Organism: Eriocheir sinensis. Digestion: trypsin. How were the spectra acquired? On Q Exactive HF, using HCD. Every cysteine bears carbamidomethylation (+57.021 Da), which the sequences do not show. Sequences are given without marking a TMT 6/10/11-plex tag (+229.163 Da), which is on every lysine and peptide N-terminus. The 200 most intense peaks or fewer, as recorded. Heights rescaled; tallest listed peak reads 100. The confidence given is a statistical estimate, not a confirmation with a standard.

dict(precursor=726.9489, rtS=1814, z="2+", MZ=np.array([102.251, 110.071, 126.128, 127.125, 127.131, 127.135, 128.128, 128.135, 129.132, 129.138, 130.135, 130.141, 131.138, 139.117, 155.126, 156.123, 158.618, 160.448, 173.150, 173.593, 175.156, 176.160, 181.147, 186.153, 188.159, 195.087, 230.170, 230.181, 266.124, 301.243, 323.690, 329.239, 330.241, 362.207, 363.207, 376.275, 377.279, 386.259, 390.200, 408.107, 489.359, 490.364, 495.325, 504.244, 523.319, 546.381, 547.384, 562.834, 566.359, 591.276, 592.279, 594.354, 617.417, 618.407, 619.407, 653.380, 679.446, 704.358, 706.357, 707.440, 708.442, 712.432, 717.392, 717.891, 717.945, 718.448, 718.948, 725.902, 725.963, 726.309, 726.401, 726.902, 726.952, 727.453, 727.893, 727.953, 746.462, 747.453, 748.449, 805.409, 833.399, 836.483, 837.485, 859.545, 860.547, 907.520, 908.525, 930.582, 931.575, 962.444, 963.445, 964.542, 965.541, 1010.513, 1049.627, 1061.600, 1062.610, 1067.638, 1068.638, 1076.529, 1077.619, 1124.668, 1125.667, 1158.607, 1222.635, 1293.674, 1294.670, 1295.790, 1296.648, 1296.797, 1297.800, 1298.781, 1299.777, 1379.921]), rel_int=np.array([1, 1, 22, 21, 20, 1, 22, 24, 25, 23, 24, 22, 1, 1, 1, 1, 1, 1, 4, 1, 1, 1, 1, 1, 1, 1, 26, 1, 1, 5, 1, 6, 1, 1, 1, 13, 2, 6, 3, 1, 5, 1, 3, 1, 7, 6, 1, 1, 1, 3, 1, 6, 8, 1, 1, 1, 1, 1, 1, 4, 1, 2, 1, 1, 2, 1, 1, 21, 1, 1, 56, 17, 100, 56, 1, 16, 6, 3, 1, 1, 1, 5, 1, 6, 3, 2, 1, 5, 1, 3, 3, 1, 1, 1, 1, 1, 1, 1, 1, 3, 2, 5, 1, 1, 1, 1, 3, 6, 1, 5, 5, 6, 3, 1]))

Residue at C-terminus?
K, that is, lysine.

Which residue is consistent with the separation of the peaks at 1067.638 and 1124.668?
The two peaks differ by 57.030; this matches glycine (G), residue mass 57.021.

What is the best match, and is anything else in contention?
VGHALEAGLK
P(correct): 99%

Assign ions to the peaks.
110.071 = H immonium, 126.128 = tag reporter, 127.125 = tag reporter, 127.131 = tag reporter, 127.135 = tag reporter, 128.128 = tag reporter, 128.135 = tag reporter, 129.132 = tag reporter, 129.138 = tag reporter, 130.135 = tag reporter, 130.141 = tag reporter, 131.138 = tag reporter, 195.087 = int(GH), 230.170 = whole tag, 266.124 = int(GHA), 301.243 = a1, 329.239 = b1, 330.241 = b1 M+1, 376.275 = y1, 377.279 = y1 M+1, 386.259 = b2, 489.359 = y2, 490.364 = y2 M+1, 495.325 = a3, 523.319 = b3, 546.381 = y3, 547.384 = y3 M+1, 562.834 = y9^2+, 566.359 = a4, 594.354 = b4, 617.417 = y4, 679.446 = a5, 707.440 = b5, 708.442 = b5 M+1, 717.945 = parent-18^2+, 718.448 = parent-18^2+ M+1, 718.948 = parent-18^2+ M+2, 726.952 = parent^2+, 727.453 = parent^2+ M+1, 727.953 = parent^2+ M+2, 746.462 = y5, 836.483 = b6, 837.485 = b6 M+1, 859.545 = y6, 860.547 = y6 M+1, 907.520 = b7, 908.525 = b7 M+1, 930.582 = y7, 964.542 = b8, 965.541 = b8 M+1, 1049.627 = y8-18, 1067.638 = y8, 1068.638 = y8 M+1, 1077.619 = b9, 1124.668 = y9, 1125.667 = y9 M+1

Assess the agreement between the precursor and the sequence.
Taking 726.9506 as the calculated m/z, the error equals -2.3 ppm.

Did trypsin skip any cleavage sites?
Missed cleavages: none.

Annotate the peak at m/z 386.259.
The ion b2 gives the peak at m/z 386.259; it corresponds to the first 2 residues (VG), charge 1+.